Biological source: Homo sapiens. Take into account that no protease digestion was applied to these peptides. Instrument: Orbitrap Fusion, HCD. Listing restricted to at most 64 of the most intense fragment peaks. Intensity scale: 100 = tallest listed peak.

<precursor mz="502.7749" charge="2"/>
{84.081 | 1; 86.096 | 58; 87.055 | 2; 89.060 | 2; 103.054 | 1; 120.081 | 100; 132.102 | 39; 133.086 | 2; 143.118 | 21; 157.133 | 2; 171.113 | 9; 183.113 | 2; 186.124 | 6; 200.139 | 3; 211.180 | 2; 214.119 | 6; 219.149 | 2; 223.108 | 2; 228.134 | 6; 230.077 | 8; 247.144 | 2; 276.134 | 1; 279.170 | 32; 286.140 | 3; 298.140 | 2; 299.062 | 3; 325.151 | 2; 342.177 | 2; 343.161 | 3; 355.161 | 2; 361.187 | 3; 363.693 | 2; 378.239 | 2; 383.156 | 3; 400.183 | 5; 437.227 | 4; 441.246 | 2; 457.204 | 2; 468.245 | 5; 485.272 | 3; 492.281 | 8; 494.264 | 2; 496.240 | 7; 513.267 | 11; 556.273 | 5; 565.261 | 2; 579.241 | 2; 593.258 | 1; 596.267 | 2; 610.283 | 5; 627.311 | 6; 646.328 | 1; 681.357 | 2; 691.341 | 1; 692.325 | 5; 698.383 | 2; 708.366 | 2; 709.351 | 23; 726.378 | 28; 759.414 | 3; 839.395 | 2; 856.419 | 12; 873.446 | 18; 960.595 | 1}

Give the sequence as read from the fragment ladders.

With a charge of 2+, the precursor at m/z 502.7749 amounts to 1003.535 Da as a neutral molecule.

Series: y; read from: C-terminus; start: water plus a proton (19.018):
y1 132.102: +113.084 = L/I
y2 279.170: +147.068 = F
y3 378.239: +99.069 = V
y4 492.281: +114.042 = N
Remaining mass between the last y ion and MH+: 512.26 = an unread stretch

b ladder (N-terminus first), start = proton (1.007):
b2 171.113: +170.106 = maybe A + V, or G + L/I; order not shown
b3 286.140: +115.027 = D
b4 400.183: +114.043 = N
b5 513.267: +113.084 = L/I
b6 627.311: +114.044 = N
b7 726.378: +99.067 = V
b8 873.446: +147.068 = F
How far from the last b ion to MH+ minus water? 113.09 = L/I

These singly charged ions give only part of the sequence: [170.106 Da]DNLNVFL. I and L are not distinguished.

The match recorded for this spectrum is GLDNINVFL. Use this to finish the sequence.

170.106: GL, 170.106 by calculation
Its calculated mass is 1003.534 Da, and the precursor gives 1003.535.

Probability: 99%
Peaks accounted for: 120.081 = Imm-F, 86.096 = Imm-L/I, 132.102 = y1, 279.170 = y2, 726.378 = b7, 709.351 = b7-NH3, 143.118 = a2, 873.446 = b8, 856.419 = b8-NH3, 513.267 = b5, 171.113 = b2, 230.077 = int. DN, 492.281 = y4, 496.240 = b5-NH3, 186.124 = int. NV-CO, 214.119 = int. NV, 627.311 = b6, 228.134 = int. NI, 400.183 = b4, 610.283 = b6-NH3, 200.139 = int. NI-CO, 485.272 = a5, 343.161 = int. LDN, 361.187 = int. NVF, 286.140 = b3, 383.156 = b4-NH3, 494.264 = parent-NH3 2+, 378.239 = y3, 457.204 = int. DNIN, 87.055 = Imm-N, 247.144 = int. VF, 698.383 = a7, 441.246 = int. NINV, 219.149 = int. VF-CO, 342.177 = int. NIN, 708.366 = b7-H2O